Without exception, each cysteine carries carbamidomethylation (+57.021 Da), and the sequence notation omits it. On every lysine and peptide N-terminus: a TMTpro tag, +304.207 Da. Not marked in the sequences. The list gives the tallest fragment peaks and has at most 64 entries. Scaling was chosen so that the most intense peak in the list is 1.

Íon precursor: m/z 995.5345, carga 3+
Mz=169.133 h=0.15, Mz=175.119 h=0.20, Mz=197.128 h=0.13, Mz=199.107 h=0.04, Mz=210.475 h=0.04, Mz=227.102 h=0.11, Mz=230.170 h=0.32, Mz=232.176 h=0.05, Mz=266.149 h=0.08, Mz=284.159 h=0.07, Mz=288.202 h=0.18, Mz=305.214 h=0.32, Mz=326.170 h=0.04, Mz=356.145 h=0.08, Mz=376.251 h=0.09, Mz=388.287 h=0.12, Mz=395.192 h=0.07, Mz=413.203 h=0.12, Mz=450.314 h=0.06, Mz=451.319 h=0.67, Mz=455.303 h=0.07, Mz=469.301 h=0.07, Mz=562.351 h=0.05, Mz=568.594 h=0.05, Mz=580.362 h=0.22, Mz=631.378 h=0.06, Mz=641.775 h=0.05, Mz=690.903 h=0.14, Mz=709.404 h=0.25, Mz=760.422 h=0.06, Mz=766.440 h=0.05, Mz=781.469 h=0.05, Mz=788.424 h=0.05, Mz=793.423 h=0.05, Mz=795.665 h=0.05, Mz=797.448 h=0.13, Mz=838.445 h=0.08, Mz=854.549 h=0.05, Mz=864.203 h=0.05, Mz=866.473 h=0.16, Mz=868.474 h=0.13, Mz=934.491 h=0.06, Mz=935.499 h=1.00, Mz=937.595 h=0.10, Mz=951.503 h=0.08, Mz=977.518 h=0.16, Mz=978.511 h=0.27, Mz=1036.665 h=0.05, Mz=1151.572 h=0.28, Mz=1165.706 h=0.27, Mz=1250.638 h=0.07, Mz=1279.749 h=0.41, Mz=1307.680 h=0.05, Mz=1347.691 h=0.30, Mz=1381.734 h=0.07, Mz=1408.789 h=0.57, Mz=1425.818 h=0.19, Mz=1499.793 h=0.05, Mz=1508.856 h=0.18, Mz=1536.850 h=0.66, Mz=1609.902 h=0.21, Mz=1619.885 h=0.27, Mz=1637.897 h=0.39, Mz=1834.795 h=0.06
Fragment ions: y1 +K 451.319, y2 +E 580.362, y3 +E 709.404, y4 +E 838.445, y5 +P 935.499, y7 +SE 1151.572, y8 +V 1250.638, y9 +P 1347.691, b1 +A 376.251, b3 +KE 937.595, b3(2+) 469.301, b4 +V 1036.665, b5 +E 1165.706, b6 +N 1279.749, b7 +E 1408.789, b8 +Q 1536.850, b9 +T 1637.897, y2-18 562.351, b6-18(2+) 631.378, b8-17(2+) 760.422, b9-18 1619.885, a8 1508.856, a9 1609.902, internal PV-28 169.133, internal PV 197.128, internal TP 199.107, internal EP 227.102, internal PVS-18 266.149, internal PVS 284.159, internal EPE 356.145, internal PVSE 413.203, cleaved tag 305.214
Candidates, best first:
* AKEVENEQTPVSEPEEEK (almost certain)
Theoretical neutral mass: 2983.5808 Da | Error: +0.3 ppm | Source protein: Band 4.1-like protein 2 (Epb41l2, O70318) | Protein's organism: Mus musculus | Neutral mass: 2983.582 Da | Stretches of unproven order: K2-E3, S12-E13

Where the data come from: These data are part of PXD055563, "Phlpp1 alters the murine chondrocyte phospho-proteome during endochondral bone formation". Source organism: Mus musculus. Sample conditions: material: chondrocytes; extract: total protein (unenriched); fraction: 05. The protease used was trypsin. Spectra were acquired on Orbitrap Fusion Lumos.